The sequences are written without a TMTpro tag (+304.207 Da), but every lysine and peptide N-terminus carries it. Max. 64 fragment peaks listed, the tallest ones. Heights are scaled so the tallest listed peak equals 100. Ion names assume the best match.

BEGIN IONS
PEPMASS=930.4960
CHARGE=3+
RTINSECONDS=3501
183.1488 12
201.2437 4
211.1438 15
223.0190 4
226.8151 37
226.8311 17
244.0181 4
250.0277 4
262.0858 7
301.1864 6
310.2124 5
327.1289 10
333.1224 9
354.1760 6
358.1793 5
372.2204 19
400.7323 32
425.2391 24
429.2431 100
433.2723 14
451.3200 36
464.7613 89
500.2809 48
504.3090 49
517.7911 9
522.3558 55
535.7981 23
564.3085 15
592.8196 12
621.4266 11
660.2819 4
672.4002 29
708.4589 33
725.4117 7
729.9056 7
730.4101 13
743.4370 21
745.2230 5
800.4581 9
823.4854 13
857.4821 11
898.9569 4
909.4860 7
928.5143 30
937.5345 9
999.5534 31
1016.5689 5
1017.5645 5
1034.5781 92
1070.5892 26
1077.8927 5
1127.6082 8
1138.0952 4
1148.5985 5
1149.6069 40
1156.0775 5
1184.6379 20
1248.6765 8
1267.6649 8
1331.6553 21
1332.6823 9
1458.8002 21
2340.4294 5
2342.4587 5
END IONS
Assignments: y1+ 451.3200, y2+ 522.3558, y3+ 621.4266, y4+ 708.4589, y5+ 823.4854, y6+ 937.5345, y7+ 1034.5781, y7++ 517.7911, y8+ 1149.6069, y9+ 1248.6765, y11+ 1458.8002, y11++ 729.9056, b2+ 433.2723, b3+ 504.3090, b5+ 672.4002, b6+ 743.4370, b7+ 800.4581, b8+ 857.4821, b9+ 928.5143, b10+ 999.5534, b11+ 1070.5892, b12+ 1127.6082, b13+ 1184.6379, b14+ 1331.6553, y7-H2O+ 1016.5689, y7-NH3+ 1017.5645, b14-CH4SO+ 1267.6649, int PL-CO 183.1488, int PL 211.1438, int GGM[Oxidation] 262.0858, int PLV 310.2124, int DPN 327.1289, int AGGM[Oxidation] 333.1224, int PAAGG 354.1760, int M[Oxidation]PL 358.1793, int PLVD 425.2391
First choice: GAAPAAGGAAAGGM[Oxidation]PLVDPNDSVAK 99%
PTMs: oxidation on M14
Molecular formula: C107[13C]14H199N29[15N]4O39S
Precursor mass error: -0.5 ppm
Intensity explained: 59%
Cleavages seen: 21 of 24
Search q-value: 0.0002
Protein's organism: Bdellovibrio bacteriovorus
Residues the ladder does not order: G1-A2, P4-A5, P15-L16

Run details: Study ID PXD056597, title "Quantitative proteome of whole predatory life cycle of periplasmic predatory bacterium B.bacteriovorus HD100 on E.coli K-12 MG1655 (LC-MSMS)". Species: Bdellovibrio bacteriovorus HD100. Sample details: strain: HD100 and K-12 MG1655; material: cell pellet; genotype: wild type; medium: Ca/HEPES buffer. Protein digestion was performed with trypsin. Instrument for these spectra: Orbitrap Fusion Lumos.